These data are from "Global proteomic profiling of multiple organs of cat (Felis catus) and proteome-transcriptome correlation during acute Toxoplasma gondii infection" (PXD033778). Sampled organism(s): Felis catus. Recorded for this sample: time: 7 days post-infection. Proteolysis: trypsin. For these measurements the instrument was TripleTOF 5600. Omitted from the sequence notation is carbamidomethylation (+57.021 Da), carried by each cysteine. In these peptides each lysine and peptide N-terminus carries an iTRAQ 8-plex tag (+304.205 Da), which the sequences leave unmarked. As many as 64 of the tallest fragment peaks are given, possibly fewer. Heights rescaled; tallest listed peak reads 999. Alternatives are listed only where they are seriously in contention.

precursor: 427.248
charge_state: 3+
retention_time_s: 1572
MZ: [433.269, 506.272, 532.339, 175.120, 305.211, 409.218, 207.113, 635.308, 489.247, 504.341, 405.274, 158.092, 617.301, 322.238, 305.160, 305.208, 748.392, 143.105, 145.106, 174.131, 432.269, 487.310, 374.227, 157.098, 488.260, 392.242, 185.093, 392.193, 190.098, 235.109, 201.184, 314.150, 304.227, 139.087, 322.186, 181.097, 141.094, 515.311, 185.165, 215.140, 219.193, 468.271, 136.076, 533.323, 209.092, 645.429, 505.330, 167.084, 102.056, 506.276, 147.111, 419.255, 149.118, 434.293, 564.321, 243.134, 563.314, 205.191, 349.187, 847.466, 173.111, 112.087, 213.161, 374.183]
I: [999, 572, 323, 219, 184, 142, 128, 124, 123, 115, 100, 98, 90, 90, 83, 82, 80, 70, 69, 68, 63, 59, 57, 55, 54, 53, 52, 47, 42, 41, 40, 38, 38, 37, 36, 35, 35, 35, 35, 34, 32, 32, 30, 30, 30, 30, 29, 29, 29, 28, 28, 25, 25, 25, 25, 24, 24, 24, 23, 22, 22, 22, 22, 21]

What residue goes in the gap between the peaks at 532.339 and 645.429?
The match is leucine or isoleucine (L/I): gap 113.090, residue mass 113.084.

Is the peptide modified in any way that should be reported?
No modification to report.

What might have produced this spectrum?
* QVLEPSFR [0.99]

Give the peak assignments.
m/z 433.269: b1
m/z 506.272: y4
m/z 532.339: b2
m/z 175.120: y1
m/z 305.211: whole tag
m/z 409.218: y3
m/z 207.113: int. SF-CO
m/z 635.308: y5
m/z 489.247: y4-NH3
m/z 504.341: a2
m/z 405.274: a1
m/z 158.092: y1-NH3
m/z 617.301: y5-H2O
m/z 305.160: y2-NH3
m/z 748.392: y6
m/z 157.098: int. PS-CO
m/z 488.260: y4-H2O
m/z 185.093: int. PS
m/z 392.193: y3-NH3
m/z 235.109: int. SF
m/z 322.186: y2
m/z 515.311: b2-NH3
m/z 185.165: int. VL-CO
m/z 215.140: int. LE-CO
m/z 645.429: b3
m/z 102.056: imm(E)
m/z 243.134: int. LE
m/z 847.466: y7
m/z 112.087: imm(R-NH3)
m/z 213.161: int. VL

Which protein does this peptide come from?
Elongation factor 1-gamma (A0ABI8ARM0), residues 201 to 208; it is shared, with other genes numbering 2.